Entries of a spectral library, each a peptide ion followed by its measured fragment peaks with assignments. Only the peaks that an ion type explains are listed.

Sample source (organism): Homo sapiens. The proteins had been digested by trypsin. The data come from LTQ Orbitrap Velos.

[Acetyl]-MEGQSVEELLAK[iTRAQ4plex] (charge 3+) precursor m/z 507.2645
102.055 11 Imm-E
104.053 13 Imm-M
146.063 27 a1+
159.113 6 SV-CO internal
174.059 22 b1+
186.088 10 GQ internal
187.108 4 SV internal
241.082 4 EE-H2O internal
259.093 9 EE internal
291.215 50 y1+
297.119 15 EGQ-H2O internal
303.102 8 b2+
315.130 9 EGQ internal
360.123 5 b3+
362.253 100 y2+
372.177 4 EEL internal
475.337 48 y3+
557.202 11 b5-H2O+
575.213 4 b5+
588.421 15 y4+
656.269 5 b6-H2O+
699.449 3 y5-H2O+
717.463 9 y5+
846.506 10 y6+
Certainty: very strong, 99%

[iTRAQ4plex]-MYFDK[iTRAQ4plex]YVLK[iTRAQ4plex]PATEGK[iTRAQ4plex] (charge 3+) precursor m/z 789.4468
136.076 7 Imm-Y
145.108 26 whole tag
248.155 4 a1+
276.150 4 b1+
291.215 6 y1+
348.237 15 y2+
439.214 4 b2+
477.280 9 y3+
509.812 13 y7++
566.354 5 y8++
568.789 11 b6++
578.328 15 y4+
618.324 11 b7++
648.423 4 K[iTRAQ4plex]YVL internal
649.366 15 y5+
701.310 23 b4+
728.408 6 y6-H2O+
746.419 100 y6+
810.964 33 b9++
833.518 16 y11++
1131.693 4 y8+
1136.569 6 b6+
1235.643 8 b7+
1348.728 7 b8+
Certainty: very strong, 99%

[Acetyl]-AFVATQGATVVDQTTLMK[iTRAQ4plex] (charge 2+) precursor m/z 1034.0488
120.081 79 Imm-F
173.092 5 AT internal
173.129 2 TV-CO internal
201.124 3 TV internal
212.103 8 TQ-H2O internal
219.149 8 FV-CO internal
230.114 9 TQ internal
233.129 3 a2+
244.093 5 DQ internal
247.144 5 FV internal
254.150 7 VAT-H2O internal
261.124 100 b2+
272.161 3 VAT internal
287.135 4 TQG internal
291.215 37 y1+
318.181 3 FVA internal
332.197 19 a3+
343.162 3 VDQ internal
358.173 5 ATQG internal
360.192 74 b3+
422.256 32 y2+
431.229 24 b4+
514.266 5 b5-H2O+
532.277 6 b5+
535.340 11 y3+
636.388 9 y4+
717.356 6 b7+
737.435 5 y5+
848.465 3 y6-NH3+
Certainty: very strong, 99%

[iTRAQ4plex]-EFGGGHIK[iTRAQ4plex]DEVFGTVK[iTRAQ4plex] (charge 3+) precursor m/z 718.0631
110.071 22 Imm-H
145.109 41 whole tag
246.157 36 a1+
274.152 57 b1+
291.215 100 y1+
390.284 34 y2+
421.222 13 b2+
491.333 13 y3+
548.354 53 y4+
557.817 34 b8++
592.285 22 b5+
615.331 91 b9++
655.883 37 y9++
679.852 84 b10++
695.422 70 y5+
701.351 28 a6+
712.062 21 parent-H2O+++
729.351 26 b6+
729.386 27 b11++
729.886 30 b11++ M+1
780.955 12 y11++
794.494 21 y6+
802.919 11 b12++
866.487 25 y14++
872.948 11 b14-H2O++
873.452 14 b14-H2O++ M+1
923.534 20 y7+
940.021 33 y15++
Certainty: very strong, 99%